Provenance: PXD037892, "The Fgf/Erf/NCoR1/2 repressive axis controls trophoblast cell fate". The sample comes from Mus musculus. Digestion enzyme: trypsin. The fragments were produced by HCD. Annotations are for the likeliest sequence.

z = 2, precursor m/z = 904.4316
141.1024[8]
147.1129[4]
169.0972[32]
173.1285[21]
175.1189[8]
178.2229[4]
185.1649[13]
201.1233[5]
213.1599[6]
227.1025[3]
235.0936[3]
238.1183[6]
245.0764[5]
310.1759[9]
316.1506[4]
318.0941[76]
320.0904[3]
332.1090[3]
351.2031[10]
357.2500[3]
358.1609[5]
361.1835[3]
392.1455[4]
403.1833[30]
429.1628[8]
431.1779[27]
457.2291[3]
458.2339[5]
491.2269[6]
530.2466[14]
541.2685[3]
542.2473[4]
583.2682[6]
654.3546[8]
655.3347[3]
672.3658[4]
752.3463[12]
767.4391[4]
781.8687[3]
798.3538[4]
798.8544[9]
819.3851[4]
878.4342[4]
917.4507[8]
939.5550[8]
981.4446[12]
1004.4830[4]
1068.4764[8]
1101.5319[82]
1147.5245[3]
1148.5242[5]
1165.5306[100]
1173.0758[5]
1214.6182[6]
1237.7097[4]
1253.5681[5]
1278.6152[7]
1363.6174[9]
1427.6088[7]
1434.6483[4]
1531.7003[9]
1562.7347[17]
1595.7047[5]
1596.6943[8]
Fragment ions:
175.12,y1
361.18,y3
981.44,y8
491.23,y8^2
1068.48,y9
1165.53,y10
583.27,y10^2
1278.62,y11
1427.61,y12
1595.70,y14
798.35,y14^2
213.16,b2
530.25,b5
752.35,y6-H2O
917.45,y8-CH4SO
1004.48,y9-CH4SO
1101.53,y10-CH4SO
1147.52,y10-H2O
1214.62,y11-CH4SO
1363.62,y12-CH4SO
1434.65,y13-CH4SO
1531.70,y14-CH4SO
185.16,a2
318.09,PAC[Methylthio] internal
431.18,IPAC[Methylthio] internal
1596.69,y14 isotope
Ranked matches:
1) VIPAC[Methylthio]LPSPNYM[Oxidation]VADR: very high, 99%
Mods: methylthio (MMTS) blocking on C5 and oxidation on M12
Chemical formula: C78H126N20O23S3
Calculated monoisotopic mass: 1806.8467 Da
Mass error: +1.1 ppm
Intensity explained: 63%
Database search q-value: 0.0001
Protein match: Plasminogen (Plg, P20918)
Species: Mus musculus